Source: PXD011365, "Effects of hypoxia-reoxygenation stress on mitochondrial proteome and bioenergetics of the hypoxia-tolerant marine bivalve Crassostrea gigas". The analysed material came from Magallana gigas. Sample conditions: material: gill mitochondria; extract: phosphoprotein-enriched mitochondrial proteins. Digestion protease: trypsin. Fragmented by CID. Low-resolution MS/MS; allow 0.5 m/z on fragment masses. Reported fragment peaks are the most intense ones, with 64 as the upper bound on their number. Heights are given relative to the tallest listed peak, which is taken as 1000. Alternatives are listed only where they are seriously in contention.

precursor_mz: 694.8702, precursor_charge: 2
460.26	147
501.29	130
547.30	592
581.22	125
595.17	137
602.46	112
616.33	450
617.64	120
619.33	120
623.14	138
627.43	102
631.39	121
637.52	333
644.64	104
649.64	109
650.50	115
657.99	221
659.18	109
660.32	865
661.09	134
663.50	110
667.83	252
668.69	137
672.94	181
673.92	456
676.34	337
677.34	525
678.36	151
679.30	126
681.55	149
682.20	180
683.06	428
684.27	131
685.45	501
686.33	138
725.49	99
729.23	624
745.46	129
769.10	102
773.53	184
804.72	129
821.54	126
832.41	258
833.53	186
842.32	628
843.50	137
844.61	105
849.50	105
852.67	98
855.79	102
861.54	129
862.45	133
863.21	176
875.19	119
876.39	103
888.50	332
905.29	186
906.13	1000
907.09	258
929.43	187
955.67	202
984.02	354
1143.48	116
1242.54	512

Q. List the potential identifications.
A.
  [-17.0265]-QFLEDIISDVVK, 99%

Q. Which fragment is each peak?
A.
y4 460.26
y5 +S 547.30
y6 +I 660.32
y7 +I 773.53
y8 +D 888.50
b4 501.29
b5 +D 616.33
b6 +I 729.23
b7 +I 842.32
b8 +S 929.43
b10 +DV 1143.48
b11 +V 1242.54
p-H2O^2+ 685.45
b7 isotope 843.50